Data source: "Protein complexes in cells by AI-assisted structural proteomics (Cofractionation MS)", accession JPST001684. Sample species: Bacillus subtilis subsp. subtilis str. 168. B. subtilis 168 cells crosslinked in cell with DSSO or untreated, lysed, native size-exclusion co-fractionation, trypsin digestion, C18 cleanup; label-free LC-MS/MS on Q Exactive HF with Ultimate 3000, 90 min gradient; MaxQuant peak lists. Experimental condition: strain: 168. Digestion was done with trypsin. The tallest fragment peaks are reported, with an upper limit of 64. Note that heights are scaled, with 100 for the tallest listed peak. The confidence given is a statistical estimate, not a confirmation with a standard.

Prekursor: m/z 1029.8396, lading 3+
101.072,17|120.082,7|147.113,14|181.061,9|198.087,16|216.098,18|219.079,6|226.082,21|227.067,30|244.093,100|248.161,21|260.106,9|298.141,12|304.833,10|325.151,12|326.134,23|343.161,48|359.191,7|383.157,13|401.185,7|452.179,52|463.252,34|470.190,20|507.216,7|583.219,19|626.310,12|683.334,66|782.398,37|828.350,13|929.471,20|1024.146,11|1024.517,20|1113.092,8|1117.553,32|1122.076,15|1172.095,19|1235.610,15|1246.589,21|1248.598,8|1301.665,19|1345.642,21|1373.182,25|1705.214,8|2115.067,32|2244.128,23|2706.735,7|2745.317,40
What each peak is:
244.093 → b2+
683.334 → y6+
343.161 → b3+
2745.317 → y26+
782.398 → y7+
463.252 → y4+
2115.067 → y20+
1117.553 → y10+
227.067 → b2-NH3+
1373.182 → y26++
326.134 → b3-NH3+
248.161 → y2+
1345.642 → y12+
226.082 → b2-H2O+
1246.589 → y11+
929.471 → y8+
470.190 → b5-NH3+
216.098 → a2+
101.072 → a1+
1122.076 → y21++
1235.610 → y23++
147.113 → y1+
828.350 → b8-NH3+
383.157 → b4-NH3+
325.151 → b3-H2O+
626.310 → y5+
1024.146 → precursor-NH3+++
260.106 → MQ internal
120.082 → F immonium
359.191 → y3-NH3+
219.079 → SM internal
Best hit: QDVGSMQVQGGALRDVTVESTFVGYSQTK
Estimated probability: 99%
Modified residues: none; Elemental formula: C131H211N37O47S; Precursor error: -0.3 ppm; Backbone bonds with an ion: 15 of 28; Source protein: Alanine--tRNA ligase (alaS, O34526); Residues: 438-466; Taxon: Bacillus subtilis; Observed mass: 3086.497 Da; Order taken from the database: Q1-D2, G4-M6, Q7-V8, G10-T17, S20-T21, S26-Q27